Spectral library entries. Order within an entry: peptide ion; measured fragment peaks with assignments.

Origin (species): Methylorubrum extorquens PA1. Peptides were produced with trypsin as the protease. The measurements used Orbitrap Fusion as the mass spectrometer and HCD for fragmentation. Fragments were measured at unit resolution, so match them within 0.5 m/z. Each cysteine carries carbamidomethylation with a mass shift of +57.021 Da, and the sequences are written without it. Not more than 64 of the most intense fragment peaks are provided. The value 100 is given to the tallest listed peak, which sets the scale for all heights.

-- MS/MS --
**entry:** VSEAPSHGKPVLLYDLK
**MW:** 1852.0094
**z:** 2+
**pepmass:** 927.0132
226.3 = 12
237.2 = 12
242.3 = 11 = y2-H2O
260.1 = 44 = y2
316.3 = 12 = b3
375.4 = 11 = y3
387.2 = 39 = b4
390.3 = 12
393.3 = 21
397.3 = 10
458.3 = 22
472.4 = 12
498.4 = 16
538.4 = 26 = y4
554.7 = 11
611.6 = 16
631.5 = 18
640.7 = 11
649.9 = 19
651.7 = 13 = y5
658.6 = 20
665.6 = 15
682.5 = 12
691.2 = 15
692.5 = 17
694.4 = 12
697.5 = 17
704.3 = 12
708.8 = 20
719.2 = 18
734.2 = 100 = y13++
761.8 = 14
763.2 = 14
769.5 = 34 = y14++
770.4 = 15
781.7 = 12
797.5 = 41 = b15++
807.0 = 10
818.8 = 14
820.0 = 15
827.1 = 17
835.8 = 11
854.7 = 15
861.2 = 11
871.6 = 26
872.4 = 12
874.1 = 19
892.9 = 10
896.4 = 26
897.2 = 42
898.0 = 22
899.5 = 21
905.5 = 12
908.7 = 35
918.3 = 11 = parent-H2O++
922.9 = 21
947.7 = 16
960.7 = 16 = y8
983.1 = 12
985.7 = 16
1005.3 = 12
1090.7 = 11
1145.8 = 21 = y10
1315.9 = 11 = b13
Est. probability: 0.99

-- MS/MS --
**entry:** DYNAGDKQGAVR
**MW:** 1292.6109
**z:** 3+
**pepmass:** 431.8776
129.1 = 24
130.1 = 4
136.0 = 22 = immonium Y
141.1 = 4
145.9 = 4
158.1 = 10 = y1-NH3
175.1 = 19 = y1
186.1 = 8
188.1 = 4
191.1 = 5
206.2 = 6
226.0 = 5
233.1 = 8
251.1 = 100 = a2
252.1 = 14
256.6 = 4
274.2 = 4 = y2
279.2 = 12 = b2
329.9 = 8 = y6++
338.5 = 3
345.3 = 4 = y3
361.7 = 8
369.8 = 4
372.0 = 4
375.0 = 3
376.1 = 4 = b3-NH3
387.3 = 4 = y7++
393.3 = 3 = b3
397.8 = 4
400.3 = 6
402.3 = 42 = y4
403.3 = 9 = y4 M+1
407.1 = 4
415.8 = 19 = y8++
416.4 = 19
419.2 = 7
425.7 = 4
429.1 = 5
443.0 = 8
448.0 = 4
451.5 = 42 = y9++
452.3 = 5
456.9 = 8
460.4 = 3
468.9 = 6
470.3 = 4
486.4 = 5
491.3 = 12
494.6 = 7
499.9 = 33
508.6 = 46 = y10++
509.6 = 3
513.4 = 11 = y5-NH3
518.1 = 5
530.5 = 27 = y5
531.5 = 5 = y5 M+1
563.2 = 4
571.5 = 4
589.9 = 5 = y11++
595.1 = 6
658.5 = 10 = y6
659.7 = 4 = y6 M+1
830.7 = 7 = y8
831.6 = 5
Est. probability: 0.99

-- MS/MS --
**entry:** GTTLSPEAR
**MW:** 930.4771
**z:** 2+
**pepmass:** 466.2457
115.1 = 4
129.1 = 3
131.1 = 7
141.1 = 7 = b2-H2O
159.2 = 8 = b2
169.1 = 10
175.1 = 9 = y1
183.1 = 5
184.2 = 4
185.1 = 5
187.2 = 24
196.1 = 3
197.1 = 6
201.1 = 3
215.1 = 8
224.1 = 13
236.7 = 12 = y4++
242.1 = 30
246.2 = 32 = y2
260.1 = 4
266.0 = 8
280.4 = 6
284.1 = 4
302.3 = 6
309.2 = 12
310.2 = 3
311.2 = 11
327.4 = 4
328.4 = 3
329.2 = 4
337.4 = 4
345.4 = 5
347.8 = 5
353.1 = 3
355.2 = 4
356.8 = 33
375.3 = 7 = y3
378.3 = 44 = y7-H2O++
397.5 = 5
406.7 = 3
410.9 = 4
420.0 = 10
424.3 = 5
425.4 = 3
440.1 = 8
442.3 = 5 = b5-H2O
448.4 = 6
454.3 = 4 = y4-H2O
456.9 = 8
472.4 = 67 = y4
473.4 = 11 = y4 M+1
487.5 = 3
488.5 = 3
541.5 = 4
542.4 = 3
549.5 = 3
559.4 = 100 = y5
560.5 = 21 = y5 M+1
569.3 = 3
632.6 = 3
672.5 = 25 = y6
673.4 = 8 = y6 M+1
773.4 = 10 = y7
774.5 = 6 = y7 M+1
Est. probability: 0.99